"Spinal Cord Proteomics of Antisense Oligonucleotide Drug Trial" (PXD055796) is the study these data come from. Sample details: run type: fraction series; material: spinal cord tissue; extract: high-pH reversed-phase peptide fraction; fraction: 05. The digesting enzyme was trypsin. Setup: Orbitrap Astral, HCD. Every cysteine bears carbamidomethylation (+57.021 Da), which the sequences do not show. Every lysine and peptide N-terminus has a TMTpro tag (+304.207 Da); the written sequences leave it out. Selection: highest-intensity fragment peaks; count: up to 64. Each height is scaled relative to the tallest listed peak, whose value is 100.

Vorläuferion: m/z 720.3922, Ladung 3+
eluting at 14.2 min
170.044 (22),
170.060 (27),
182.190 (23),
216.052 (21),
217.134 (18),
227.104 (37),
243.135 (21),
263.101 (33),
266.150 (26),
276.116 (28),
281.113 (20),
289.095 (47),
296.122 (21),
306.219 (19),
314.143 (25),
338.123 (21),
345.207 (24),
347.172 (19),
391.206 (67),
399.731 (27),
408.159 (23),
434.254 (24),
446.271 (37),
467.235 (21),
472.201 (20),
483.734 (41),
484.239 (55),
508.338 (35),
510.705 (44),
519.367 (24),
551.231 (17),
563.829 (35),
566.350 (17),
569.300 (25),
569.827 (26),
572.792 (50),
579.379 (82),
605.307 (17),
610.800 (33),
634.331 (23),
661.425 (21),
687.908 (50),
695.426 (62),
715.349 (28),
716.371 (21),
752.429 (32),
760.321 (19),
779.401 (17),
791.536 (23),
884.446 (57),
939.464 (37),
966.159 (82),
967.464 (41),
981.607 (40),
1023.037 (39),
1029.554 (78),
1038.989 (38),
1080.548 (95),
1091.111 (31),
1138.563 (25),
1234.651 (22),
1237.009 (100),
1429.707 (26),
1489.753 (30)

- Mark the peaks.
  508.338: y2, 579.379: y3, 434.254: b1, 634.331: b3, 967.464: b6, 1080.548: b7, 939.464: a6

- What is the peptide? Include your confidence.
  EEAFDAICQLVAGK, probability 0.99

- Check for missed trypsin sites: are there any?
  No missed cleavages.

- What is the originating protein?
  Tubulin polymerization-promoting protein family member 3 (TPPP3, Q9BW30), residues 93 to 106.

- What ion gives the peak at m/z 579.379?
  Identity of m/z 579.379: y3 - the last 3 residues (AGK), charge 1+.

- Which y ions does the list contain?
  y2 and y3.